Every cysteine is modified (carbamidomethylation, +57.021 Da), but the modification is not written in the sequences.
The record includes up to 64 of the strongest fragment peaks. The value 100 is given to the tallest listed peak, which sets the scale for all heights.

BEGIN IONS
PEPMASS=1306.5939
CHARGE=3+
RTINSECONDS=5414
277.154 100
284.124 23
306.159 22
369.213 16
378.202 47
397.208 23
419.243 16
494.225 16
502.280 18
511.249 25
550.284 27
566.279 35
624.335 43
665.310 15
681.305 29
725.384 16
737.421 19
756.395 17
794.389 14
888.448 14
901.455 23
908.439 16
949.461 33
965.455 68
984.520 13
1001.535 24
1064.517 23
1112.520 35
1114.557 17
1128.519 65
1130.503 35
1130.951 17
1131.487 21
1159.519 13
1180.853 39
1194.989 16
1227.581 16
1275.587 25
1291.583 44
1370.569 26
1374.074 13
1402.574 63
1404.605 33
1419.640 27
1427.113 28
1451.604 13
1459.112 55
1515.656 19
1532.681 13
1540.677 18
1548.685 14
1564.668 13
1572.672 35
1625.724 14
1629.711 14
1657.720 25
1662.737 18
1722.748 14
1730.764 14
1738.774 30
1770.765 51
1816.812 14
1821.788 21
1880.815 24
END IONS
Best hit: IYTPEGLNILGNMIEGNADSMNEQYYGNIDM[Oxidation]LMR with a sodium ion in place of a proton (+21.982 Da) (unlocalised)
Confidence: very likely
Taxon: Nasonia vitripennis
Peak annotations:
- b2, 277.154
- int(PEG), 284.124
- y2, 306.159
- b3, 378.202
- int(PEGL), 397.208
- y3, 419.243
- y4-CH4SO, 502.280
- int(PEGLN), 511.249
- y4, 566.279
- int(PEGLNI), 624.335
- y5, 681.305
- b7-H2O, 756.395
- y6, 794.389
- b8, 888.448
- y8-CH4SO, 901.455
- y7, 908.439
- y8, 965.455
- b9, 1001.535
- y9-CH4SO, 1064.517
- y9, 1128.519
- y31 3+, 1180.853
- y20 2+, 1194.989
- y10-CH4SO, 1227.581
- y10, 1291.583
- y24-CH4SO 2+, 1370.569
- y23 2+, 1374.074
- y24 2+, 1402.574
- y11, 1419.640
- y25-CH4SO 2+, 1427.113
- y25 2+, 1459.112
- y26 2+, 1515.656
- y27-CH4SO 2+, 1540.677
- y12, 1548.685
- y27 2+, 1572.672
- y29-CH4SO 2+, 1625.724
- y29 2+, 1657.720
- y13, 1662.737
- y31-CH4SO 2+, 1738.774
- y31 2+, 1770.765
- y15, 1880.815

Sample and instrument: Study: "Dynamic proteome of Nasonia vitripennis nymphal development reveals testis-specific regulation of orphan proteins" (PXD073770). Species sampled: Nasonia vitripennis. Proteins were cut into peptides with trypsin. Measured on Q Exactive HF.